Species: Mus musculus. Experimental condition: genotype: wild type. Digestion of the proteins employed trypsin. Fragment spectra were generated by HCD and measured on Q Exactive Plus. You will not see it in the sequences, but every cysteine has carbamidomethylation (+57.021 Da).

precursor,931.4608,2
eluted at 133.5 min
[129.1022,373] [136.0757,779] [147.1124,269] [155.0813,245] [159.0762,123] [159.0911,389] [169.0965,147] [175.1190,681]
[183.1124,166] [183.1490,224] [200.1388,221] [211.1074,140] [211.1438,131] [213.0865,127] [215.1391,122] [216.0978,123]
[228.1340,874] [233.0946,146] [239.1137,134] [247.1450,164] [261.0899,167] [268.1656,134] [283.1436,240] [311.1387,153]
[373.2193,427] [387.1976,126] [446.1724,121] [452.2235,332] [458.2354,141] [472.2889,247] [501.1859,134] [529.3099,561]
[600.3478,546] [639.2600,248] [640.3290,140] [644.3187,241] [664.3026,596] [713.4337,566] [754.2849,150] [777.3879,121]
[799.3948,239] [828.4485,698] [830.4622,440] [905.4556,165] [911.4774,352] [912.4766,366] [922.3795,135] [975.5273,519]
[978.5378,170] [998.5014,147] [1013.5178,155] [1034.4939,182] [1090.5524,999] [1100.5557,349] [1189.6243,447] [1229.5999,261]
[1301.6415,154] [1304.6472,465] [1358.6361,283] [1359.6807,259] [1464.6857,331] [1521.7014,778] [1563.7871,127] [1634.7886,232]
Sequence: INLGCDVDFDIAGPSIR (confident)
Chemical formula: C80H128N22O27S
Calculated mass: 1860.9040 Da
Error: +1.6 ppm
Matched intensity: 43%
Bond coverage: 12 of 16
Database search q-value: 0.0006
Specificity: one end was not made by the enzyme
Order taken from the database: I1-N2, F9-D10, P14-I16
Ion assignments: {"175.1190": "y1", "472.2889": "y4", "529.3099": "y5", "600.3478": "y6", "713.4337": "y7", "975.5273": "y9", "1090.5524": "y10", "1189.6243": "y11", "1304.6472": "y12", "1464.6857": "y13", "1521.7014": "y14", "1634.7886": "y15", "228.1340": "b2", "644.3187": "y12-NH3^2", "211.1074": "b2-NH3", "200.1388": "a2", "155.0813": "int. GP", "446.1724": "int. LGCD"}